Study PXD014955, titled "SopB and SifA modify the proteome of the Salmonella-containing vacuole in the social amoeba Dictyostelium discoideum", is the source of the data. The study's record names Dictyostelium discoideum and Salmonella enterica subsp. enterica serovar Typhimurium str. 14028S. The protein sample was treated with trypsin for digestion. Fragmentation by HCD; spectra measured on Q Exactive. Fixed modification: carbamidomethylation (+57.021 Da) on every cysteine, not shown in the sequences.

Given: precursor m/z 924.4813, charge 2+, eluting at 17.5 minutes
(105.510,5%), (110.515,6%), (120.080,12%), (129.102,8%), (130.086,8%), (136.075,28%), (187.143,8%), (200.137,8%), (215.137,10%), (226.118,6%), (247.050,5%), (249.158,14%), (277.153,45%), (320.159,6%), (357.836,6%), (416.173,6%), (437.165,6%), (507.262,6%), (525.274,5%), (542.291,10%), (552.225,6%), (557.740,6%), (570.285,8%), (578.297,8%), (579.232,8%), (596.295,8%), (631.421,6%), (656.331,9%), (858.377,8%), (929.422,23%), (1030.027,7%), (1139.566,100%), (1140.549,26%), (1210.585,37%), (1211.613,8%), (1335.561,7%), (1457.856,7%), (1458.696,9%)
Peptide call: YLITFAPIASDNPNSPK, fairly confident, 90%
Modified residues: none; Theoretical neutral mass: 1846.9465 Da; Mass error: +0.8 ppm; Explained intensity: 70%; Protein match: Eukaryotic translation initiation factor 3 subunit B (eif3B, Q54QW1); Position in protein: 238-254; Organism: Dictyostelium discoideum; Observed mass: 1846.948 Da; Order not fixed by the main ion series: Y1-L2, T4-F5, P7-I8, S10-D11, P13-K17
Peak identities:
mz,ion
542.291,y5
656.331,y6 +N
858.377,y8 +SD
929.422,y9 +A
1139.566,y11 +PI
570.285,y11(2+)
1210.585,y12 +A
1458.696,y14 +TF
277.153,b2 +YL
129.102,y1-H2O
130.086,y1-NH3
525.274,y5-NH3
249.158,a2
187.143,int(IT-CO)
215.137,int(IT)
320.159,int(TFA)
120.080,imm F
136.075,imm Y